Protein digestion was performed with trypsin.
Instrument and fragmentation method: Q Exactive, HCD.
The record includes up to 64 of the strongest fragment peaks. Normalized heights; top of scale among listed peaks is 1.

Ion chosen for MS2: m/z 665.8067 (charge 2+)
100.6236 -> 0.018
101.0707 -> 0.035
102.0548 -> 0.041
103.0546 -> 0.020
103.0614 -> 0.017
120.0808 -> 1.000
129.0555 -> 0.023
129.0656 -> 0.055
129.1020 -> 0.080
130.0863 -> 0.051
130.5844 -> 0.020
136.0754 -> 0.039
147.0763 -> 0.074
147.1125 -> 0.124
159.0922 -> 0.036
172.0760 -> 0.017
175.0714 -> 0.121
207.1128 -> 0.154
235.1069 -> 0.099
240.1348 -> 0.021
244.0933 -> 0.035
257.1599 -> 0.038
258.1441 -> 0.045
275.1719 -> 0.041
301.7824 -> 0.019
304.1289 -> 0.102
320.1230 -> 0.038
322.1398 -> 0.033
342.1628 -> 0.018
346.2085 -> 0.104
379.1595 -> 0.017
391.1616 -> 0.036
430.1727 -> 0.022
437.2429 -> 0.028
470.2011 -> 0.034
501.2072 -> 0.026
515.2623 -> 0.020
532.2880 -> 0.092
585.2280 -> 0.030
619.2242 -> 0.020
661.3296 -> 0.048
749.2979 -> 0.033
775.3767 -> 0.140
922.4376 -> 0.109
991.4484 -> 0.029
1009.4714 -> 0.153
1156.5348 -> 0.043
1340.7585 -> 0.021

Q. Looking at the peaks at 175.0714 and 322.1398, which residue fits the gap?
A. Gap of 147.0684 observed, consistent with residue mass 147.0684 for phenylalanine (F).

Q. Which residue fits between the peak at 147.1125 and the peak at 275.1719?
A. For a gap of 128.0594, the match is glutamine (Q), with residue mass 128.0586.

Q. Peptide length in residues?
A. The peptide is 11 residues long.

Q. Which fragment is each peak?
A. [(120.0808, "immonium F"), (207.1128, "internal SF-CO"), (1009.4714, "y8"), (775.3767, "y6"), (147.1125, "y1"), (175.0714, "b2"), (922.4376, "y7"), (346.2085, "y3"), (304.1289, "b3-H2O"), (235.1069, "internal SF"), (532.2880, "y4"), (129.1020, "y1-H2O"), (147.0763, "a2"), (130.0863, "y1-NH3"), (661.3296, "y5"), (258.1441, "y2-NH3"), (1156.5348, "y9"), (102.0548, "immonium E"), (275.1719, "y2"), (257.1599, "y2-H2O"), (159.0922, "immonium W"), (391.1616, "b4-H2O"), (101.0707, "immonium Q"), (244.0933, "internal NE"), (322.1398, "b3"), (501.2072, "internal NEWA"), (430.1727, "internal NEW"), (515.2623, "y4-NH3")]

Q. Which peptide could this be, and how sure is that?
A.
1) SSFSFNEWAQK (prob. 99%)

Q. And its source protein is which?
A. Early nodulin-like protein 15 (ENODL15, Q9SZ51, Arabidopsis thaliana), residues 42 to 52 (not unique: other genes encoding it, 1).

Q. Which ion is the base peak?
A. That peak, m/z 120.0808, is immonium F: the immonium ion of phenylalanine.